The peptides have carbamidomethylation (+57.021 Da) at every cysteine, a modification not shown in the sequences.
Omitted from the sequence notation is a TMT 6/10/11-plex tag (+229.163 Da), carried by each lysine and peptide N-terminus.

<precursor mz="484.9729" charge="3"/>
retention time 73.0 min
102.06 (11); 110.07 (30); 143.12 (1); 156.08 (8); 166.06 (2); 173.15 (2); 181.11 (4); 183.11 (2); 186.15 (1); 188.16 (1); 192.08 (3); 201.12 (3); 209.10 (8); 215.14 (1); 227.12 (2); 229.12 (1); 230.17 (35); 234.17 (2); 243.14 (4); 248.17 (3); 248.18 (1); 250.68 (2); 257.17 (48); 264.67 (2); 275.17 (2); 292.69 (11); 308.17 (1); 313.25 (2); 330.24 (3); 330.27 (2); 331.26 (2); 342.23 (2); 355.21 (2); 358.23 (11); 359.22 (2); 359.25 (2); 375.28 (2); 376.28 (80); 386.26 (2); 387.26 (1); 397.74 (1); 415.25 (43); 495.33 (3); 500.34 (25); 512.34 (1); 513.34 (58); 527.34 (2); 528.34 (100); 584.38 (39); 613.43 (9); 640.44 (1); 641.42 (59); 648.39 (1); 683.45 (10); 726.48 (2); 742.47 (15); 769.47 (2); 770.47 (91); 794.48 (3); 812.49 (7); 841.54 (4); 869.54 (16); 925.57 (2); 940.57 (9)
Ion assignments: [(376.28, "y1 +K"), (513.34, "y2 +H"), (257.17, "y2(2+)"), (584.38, "y3 +A"), (292.69, "y3(2+)"), (683.45, "y4 +V"), (342.23, "y4(2+)"), (812.49, "y5 +E"), (925.57, "y6 +I"), (358.23, "b1 +Q"), (415.25, "b2 +G"), (528.34, "b3 +L"), (641.42, "b4 +I"), (770.47, "b5 +E"), (869.54, "b6 +V"), (940.57, "b7 +A"), (359.25, "y1-NH3"), (495.33, "y2-H2O"), (794.48, "y5-H2O"), (397.74, "y5-H2O(2+)"), (330.24, "a1"), (387.26, "a2"), (500.34, "a3"), (613.43, "a4"), (742.47, "a5"), (841.54, "a6"), (181.11, "int(AH-CO)"), (201.12, "int(EV-CO)"), (209.10, "int(AH)"), (215.14, "int(IE-CO)"), (229.12, "int(EV)"), (243.14, "int(IE)"), (308.17, "int(VAH)"), (102.06, "immonium E"), (110.07, "immonium H"), (230.17, "tag ion")]
Possible peptides: {"QGLIEVAHK": "secure"}
PTMs: only the fixed ones | Precursor mass error: +7.1 ppm | Source protein: Cobalamin (Vitamin B12) biosynthesis CbiX protein (Dhaf_1302, B8G240) | Organism: Desulfitobacterium hafniense | Cleavage: one end was not made by the enzyme

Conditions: organism=Desulfitobacterium hafniense DCB-2. Sample conditions: strain: DCB-2; material: cells; extract: OFF-Gel peptide fraction; fraction: 10. Proteins were cut into peptides with trypsin. Fragmentation by HCD; spectra measured on Orbitrap Fusion Lumos.